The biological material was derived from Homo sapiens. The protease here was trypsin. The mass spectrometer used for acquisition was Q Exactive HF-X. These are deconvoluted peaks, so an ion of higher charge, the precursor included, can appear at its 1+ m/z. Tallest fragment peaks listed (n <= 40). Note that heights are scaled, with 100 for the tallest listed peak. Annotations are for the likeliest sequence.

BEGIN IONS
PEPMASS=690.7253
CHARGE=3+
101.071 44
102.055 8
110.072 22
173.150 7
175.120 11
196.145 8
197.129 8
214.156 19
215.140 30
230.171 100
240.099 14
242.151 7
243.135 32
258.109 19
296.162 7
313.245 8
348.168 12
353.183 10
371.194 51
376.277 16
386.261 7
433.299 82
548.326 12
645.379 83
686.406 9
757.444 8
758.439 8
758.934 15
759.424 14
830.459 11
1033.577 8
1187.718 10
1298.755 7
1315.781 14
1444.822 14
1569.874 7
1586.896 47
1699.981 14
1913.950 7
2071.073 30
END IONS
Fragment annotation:
376.277: y1
433.299: y2
548.326: y3
645.379: y4
759.424: y5
830.459: y6
1187.718: y7
1315.781: y8
1444.822: y9
758.439: y10++
1586.896: y11
1699.981: y12
243.135: b2
371.194: b3
1298.755: y8-NH3
1569.874: y11-NH3
353.183: b3-H2O
215.140: a2
214.156: internal QI-CO
240.099: internal EQ-H2O
242.151: internal QI
258.109: internal EQ
686.406: internal AEQK(tmt)
101.071: Imm-Q
102.055: Imm-E
230.171: cleaved tag
758.934: y10++ isotope
Suggested sequence: LEQIAAEQK(tmt)ANPDGK(tmt) [very high, 99%]
Modifications: a TMT 6/10/11-plex tag on K9 and a TMT 6/10/11-plex tag on K15
Monoisotopic mass: 2069.1523 Da
Precursor error: +0.9 ppm
Matched intensity: 83%
Bonds covered: 13 of 14
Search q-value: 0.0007
Taxon: Homo sapiens